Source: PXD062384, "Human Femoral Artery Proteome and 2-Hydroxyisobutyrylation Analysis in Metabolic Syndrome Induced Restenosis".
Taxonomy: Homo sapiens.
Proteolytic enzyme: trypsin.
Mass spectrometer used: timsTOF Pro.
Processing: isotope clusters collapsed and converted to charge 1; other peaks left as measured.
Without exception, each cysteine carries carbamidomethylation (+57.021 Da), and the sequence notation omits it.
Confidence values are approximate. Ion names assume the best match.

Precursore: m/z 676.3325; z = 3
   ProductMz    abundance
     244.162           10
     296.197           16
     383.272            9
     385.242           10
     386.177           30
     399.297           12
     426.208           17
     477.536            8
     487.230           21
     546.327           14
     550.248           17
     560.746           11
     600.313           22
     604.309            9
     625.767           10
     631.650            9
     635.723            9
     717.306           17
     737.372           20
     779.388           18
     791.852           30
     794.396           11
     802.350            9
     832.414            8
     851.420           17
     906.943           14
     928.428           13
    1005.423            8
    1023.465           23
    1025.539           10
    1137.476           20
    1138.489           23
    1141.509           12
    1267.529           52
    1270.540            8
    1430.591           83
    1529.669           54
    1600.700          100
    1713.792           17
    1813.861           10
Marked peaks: y4 at 386.177, y5 at 487.230, y6 at 600.313, y7 at 737.372, y8 at 794.396, y9 at 851.420, y9^2+ at 426.208, y11 at 1023.465, y12 at 1138.489, y13 at 1267.529, y14 at 1430.591, y15 at 1529.669, y16 at 1600.700, y17 at 1713.792, y18^2+ at 906.943, y12-H2O^2+ at 560.746, y13-NH3^2+ at 625.767, y16-H2O^2+ at 791.852, b3-H2O at 296.197
Ranking: {"ITVIAVYEDGDGGHLTGN[-17.0265]GR": 0.70, "other": 0.30}